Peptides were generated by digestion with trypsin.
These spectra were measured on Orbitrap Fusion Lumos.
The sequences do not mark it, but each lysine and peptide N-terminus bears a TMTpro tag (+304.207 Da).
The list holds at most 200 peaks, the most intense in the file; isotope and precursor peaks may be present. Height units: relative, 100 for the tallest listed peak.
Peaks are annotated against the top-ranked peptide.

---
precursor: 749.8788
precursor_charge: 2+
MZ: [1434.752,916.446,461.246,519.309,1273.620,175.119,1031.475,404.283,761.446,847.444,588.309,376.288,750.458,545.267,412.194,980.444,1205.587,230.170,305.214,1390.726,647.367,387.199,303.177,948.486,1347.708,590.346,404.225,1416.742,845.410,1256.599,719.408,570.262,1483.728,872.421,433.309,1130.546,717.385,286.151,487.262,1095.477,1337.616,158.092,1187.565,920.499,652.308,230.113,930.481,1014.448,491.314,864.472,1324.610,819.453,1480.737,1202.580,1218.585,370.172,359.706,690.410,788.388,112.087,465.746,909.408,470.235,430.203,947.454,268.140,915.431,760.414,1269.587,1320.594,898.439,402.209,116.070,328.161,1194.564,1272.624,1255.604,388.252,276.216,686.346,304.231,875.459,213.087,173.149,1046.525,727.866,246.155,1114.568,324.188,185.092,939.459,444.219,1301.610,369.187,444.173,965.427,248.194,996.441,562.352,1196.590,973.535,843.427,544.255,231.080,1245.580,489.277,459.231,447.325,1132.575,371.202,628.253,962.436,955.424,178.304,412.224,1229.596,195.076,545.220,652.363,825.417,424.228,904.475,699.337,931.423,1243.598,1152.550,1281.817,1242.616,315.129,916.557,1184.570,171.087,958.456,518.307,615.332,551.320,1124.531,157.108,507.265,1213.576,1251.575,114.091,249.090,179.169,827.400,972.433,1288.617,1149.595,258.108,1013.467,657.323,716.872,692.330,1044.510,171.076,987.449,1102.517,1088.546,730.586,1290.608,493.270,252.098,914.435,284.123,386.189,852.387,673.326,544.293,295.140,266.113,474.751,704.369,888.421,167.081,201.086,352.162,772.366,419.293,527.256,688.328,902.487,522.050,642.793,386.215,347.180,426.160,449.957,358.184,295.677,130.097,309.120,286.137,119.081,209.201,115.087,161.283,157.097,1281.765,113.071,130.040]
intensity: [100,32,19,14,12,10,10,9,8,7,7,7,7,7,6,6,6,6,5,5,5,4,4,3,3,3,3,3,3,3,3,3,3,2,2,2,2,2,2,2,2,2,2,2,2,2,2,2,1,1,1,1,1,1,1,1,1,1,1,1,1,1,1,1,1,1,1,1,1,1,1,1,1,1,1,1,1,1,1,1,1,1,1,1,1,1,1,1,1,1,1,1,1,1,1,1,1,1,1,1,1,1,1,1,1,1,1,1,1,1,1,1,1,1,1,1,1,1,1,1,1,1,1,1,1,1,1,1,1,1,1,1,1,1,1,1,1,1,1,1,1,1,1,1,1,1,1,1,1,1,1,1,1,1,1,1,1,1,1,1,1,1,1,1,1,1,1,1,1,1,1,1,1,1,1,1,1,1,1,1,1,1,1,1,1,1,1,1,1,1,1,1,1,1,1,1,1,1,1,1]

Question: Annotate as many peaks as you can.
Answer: {"112.087": "Imm-R-NH3", "157.108": "y(1)-H2O", "158.092": "y(1)-NH3", "175.119": "y(1)", "258.108": "internal GAE", "286.151": "y(2)-NH3", "303.177": "y(2)", "305.214": "cleaved tag", "315.129": "internal DAGA", "376.288": "a(1)", "386.215": "y(3)-H2O", "387.199": "y(3)-NH3", "404.225": "y(3)", "404.283": "b(1)", "487.262": "y(4)-CH4SO", "491.314": "a(2)", "519.309": "b(2)", "562.352": "a(3)", "588.309": "y(5)-CH4SO", "590.346": "b(3)", "647.367": "b(4)", "652.308": "y(5)", "788.388": "y(7)-CH4SO", "819.453": "a(6)", "845.410": "y(8)-CH4SO", "847.444": "b(6)", "852.387": "y(7)", "909.408": "y(8)", "916.446": "y(9)-CH4SO", "920.499": "a(7)", "930.481": "b(7)-H2O", "948.486": "b(7)", "962.436": "y(9)-H2O", "980.444": "y(9)", "1031.475": "y(10)-CH4SO", "1095.477": "y(10)", "1132.575": "b(9)-CH4SO"}

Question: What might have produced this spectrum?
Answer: VDAGAETM(ox)TQR (prob. 99%)

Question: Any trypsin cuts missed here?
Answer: Missed sites: 0.